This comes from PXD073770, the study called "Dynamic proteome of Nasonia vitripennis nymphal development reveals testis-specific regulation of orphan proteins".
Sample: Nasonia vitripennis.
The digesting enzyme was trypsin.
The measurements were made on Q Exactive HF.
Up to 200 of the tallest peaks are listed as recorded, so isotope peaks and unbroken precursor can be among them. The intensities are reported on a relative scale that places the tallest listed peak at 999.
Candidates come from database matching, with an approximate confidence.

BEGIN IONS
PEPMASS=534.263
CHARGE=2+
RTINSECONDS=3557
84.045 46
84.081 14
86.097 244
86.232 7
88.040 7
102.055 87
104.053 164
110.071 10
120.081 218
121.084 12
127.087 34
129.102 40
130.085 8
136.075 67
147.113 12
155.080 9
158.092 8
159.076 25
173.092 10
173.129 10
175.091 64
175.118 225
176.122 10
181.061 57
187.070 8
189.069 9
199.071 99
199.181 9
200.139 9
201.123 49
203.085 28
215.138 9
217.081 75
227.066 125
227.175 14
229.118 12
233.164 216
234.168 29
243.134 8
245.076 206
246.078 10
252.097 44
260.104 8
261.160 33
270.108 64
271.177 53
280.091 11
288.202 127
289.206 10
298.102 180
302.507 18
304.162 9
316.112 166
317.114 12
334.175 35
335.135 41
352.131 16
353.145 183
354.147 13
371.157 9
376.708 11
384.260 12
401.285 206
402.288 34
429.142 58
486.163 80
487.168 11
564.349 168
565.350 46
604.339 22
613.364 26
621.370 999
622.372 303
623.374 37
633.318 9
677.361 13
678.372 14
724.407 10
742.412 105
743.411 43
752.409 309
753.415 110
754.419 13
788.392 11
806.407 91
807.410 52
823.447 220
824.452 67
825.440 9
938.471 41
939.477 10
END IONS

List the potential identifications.
  EDAMGYIIR (high)

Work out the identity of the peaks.
84.045 [imm. E-H2O] | 86.097 [imm. L/I] | 88.040 [imm. D] | 102.055 [a1] | 104.053 [imm. M] | 136.075 [imm. Y] | 158.092 [y1-NH3] | 159.076 [int DA-CO] | 175.091 [int AM-CO] | 175.118 [y1] | 176.122 [y1 isotope] | 187.070 [int DA] | 189.069 [int MG] | 199.181 [int II-CO] | 203.085 [int AM] | 217.081 [a2] | 227.066 [b2-H2O] | 227.175 [int II] | 245.076 [b2] | 246.078 [b2 isotope] | 260.104 [int AMG] | 271.177 [y2-NH3] | 288.202 [y2] | 289.206 [y2 isotope] | 298.102 [b3-H2O] | 316.112 [b3] | 317.114 [b3 isotope] | 334.175 [int GYI] | 352.131 [int MGY] | 376.708 [y6++] | 384.260 [y3-NH3] | 401.285 [y3] | 402.288 [y3 isotope] | 429.142 [b4-H2O] | 486.163 [b5-H2O] | 487.168 [b5-H2O isotope] | 564.349 [y4] | 565.350 [y4 isotope] | 604.339 [y5-NH3] | 621.370 [y5] | 622.372 [y5 isotope] | 623.374 [y5 2nd isotope] | 752.409 [y6] | 753.415 [y6 isotope] | 754.419 [y6 2nd isotope] | 823.447 [y7] | 824.452 [y7 isotope] | 938.471 [y8] | 939.477 [y8 isotope]